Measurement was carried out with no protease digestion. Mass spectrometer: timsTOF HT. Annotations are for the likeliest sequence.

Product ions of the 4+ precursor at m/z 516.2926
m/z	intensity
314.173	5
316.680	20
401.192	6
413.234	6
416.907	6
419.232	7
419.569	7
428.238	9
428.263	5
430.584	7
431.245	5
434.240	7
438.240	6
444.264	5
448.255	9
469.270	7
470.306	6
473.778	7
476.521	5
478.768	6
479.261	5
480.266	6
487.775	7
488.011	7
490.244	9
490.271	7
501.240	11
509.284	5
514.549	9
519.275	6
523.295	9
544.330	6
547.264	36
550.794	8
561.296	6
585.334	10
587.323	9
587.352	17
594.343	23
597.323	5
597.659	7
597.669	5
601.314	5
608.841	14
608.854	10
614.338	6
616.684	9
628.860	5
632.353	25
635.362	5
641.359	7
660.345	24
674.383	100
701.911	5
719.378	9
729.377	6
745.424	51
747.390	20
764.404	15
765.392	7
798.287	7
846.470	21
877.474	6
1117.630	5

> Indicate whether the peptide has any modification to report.
No, none to report.

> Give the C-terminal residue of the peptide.
The residue is leucine or isoleucine (L/I).

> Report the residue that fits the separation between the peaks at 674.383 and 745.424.
Here the gap is 71.041, a match for alanine (A) with its residue mass of 71.037.

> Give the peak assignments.
| m/z | ion |
|---|---|
| 438.24 | b8++ |
| 470.31 | internal KVNK |
| 478.77 | b9-H2O++ |
| 479.26 | b9-NH3++ |
| 487.78 | b9++ |
| 490.24 | b4 |
| 547.26 | b5 |
| 585.33 | y11-H2O++ |
| 587.35 | y5 |
| 594.34 | y11++ |
| 608.84 | b11++ |
| 632.35 | a6 |
| 660.35 | b6 |
| 674.38 | y6 |
| 701.91 | y13++ |
| 729.38 | b7-H2O |
| 745.42 | y7 |
| 747.39 | b7 |
| 846.47 | y8 |

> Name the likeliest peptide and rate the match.
GFREGLSKVNKTASGRELL
Confidence: 99%

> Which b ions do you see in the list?
b4, b5, b6, b7, b8, b9 and b11.